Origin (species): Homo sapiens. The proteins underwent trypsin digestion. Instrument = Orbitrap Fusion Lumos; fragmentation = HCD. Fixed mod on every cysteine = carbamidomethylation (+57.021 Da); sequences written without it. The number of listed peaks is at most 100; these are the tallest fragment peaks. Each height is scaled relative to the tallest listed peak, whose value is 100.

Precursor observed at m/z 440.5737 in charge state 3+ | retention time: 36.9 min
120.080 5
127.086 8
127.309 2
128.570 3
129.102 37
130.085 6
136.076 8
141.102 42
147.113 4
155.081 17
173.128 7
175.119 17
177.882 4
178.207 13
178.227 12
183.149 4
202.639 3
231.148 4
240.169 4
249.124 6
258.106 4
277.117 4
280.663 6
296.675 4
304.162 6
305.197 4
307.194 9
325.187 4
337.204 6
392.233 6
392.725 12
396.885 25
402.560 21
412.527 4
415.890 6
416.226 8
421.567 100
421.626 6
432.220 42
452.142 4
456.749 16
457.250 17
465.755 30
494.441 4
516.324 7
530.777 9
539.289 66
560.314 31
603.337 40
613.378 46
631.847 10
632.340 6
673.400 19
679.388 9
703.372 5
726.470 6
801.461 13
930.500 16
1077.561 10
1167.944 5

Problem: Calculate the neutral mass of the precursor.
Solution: 1318.699 Da, obtained as 3 × (m/z − 1.00728).

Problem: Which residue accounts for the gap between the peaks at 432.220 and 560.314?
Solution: They sit 128.094 apart, and that matches lysine (K) (residue mass 128.095).

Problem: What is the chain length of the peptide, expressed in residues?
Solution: A total of 9 residues.

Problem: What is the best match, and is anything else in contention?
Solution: K[GG]FEQLKQER
How sure: near certain, 99%
Close rivals: none close

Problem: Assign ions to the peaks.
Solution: 539.29 = y_8^2, 432.22 = y_3, 560.31 = y_4, 465.76 = y_7^2, 673.40 = y_5, 457.25 = y_7-H2O^2 iso1, 175.12 = y_1, 456.75 = y_7-H2O^2, 930.50 = y_7, 801.46 = y_6, 1077.56 = y_8, 530.78 = y_8-NH3^2, 304.16 = y_2, 392.23 = y_6-H2O^2, 337.20 = y_5^2, 280.66 = y_4^2, 120.08 = immonium F

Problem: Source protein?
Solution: Polyadenylate-binding protein 4 (PABPC4, Q13310), residues 279 to 287.